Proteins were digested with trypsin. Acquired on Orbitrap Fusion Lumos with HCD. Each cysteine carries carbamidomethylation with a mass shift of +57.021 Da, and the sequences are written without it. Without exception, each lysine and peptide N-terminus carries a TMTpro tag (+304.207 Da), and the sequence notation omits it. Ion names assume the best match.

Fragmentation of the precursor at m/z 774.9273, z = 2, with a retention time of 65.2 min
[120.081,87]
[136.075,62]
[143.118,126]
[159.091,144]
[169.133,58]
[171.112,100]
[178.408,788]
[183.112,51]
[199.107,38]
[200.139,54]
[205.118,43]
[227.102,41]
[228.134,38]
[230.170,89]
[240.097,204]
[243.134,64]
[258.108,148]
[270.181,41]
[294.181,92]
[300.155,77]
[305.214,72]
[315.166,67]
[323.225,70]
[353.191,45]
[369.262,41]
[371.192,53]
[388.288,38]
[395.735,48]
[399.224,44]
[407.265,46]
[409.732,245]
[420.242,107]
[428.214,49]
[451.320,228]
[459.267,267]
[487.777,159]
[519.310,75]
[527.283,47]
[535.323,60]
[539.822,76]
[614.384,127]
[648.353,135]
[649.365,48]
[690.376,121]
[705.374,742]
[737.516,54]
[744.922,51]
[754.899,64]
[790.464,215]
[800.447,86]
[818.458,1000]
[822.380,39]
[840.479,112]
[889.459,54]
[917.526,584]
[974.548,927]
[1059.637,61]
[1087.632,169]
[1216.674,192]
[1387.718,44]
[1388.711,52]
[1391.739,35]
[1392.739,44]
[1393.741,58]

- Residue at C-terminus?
  Residue: serine (S).

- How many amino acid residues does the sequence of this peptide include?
  12 residues long.

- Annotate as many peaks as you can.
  {"205.118": "y_2", "420.242": "b_1", "519.310": "b_2", "648.353": "b_3", "705.374": "b_4", "818.458": "b_5", "917.526": "b_6", "974.548": "b_7", "1087.632": "b_8", "1216.674": "b_9", "315.166": "y_3-H2O", "800.447": "b_5-H2O", "790.464": "a_5", "1059.637": "a_8", "143.118": "GI-CO internal", "171.112": "GI internal", "200.139": "QV-CO internal", "228.134": "QV internal", "240.097": "EQ-H2O internal", "243.134": "LE internal", "258.108": "EQ internal", "270.181": "GIV internal", "300.155": "EGI internal", "371.192": "LEQ internal", "399.224": "VEGI internal", "428.214": "GLEQ internal", "305.214": "tag ion"}

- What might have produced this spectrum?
  #1 DVEGIVGLEQVS, 99%

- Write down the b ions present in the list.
  b1, b2, b3, b4, b5, b6, b7, b8 and b9.

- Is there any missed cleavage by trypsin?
  Missed sites: 0.

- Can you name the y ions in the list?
  y2.

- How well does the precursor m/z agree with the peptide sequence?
  Computed m/z 774.9256, giving +2.1 ppm error.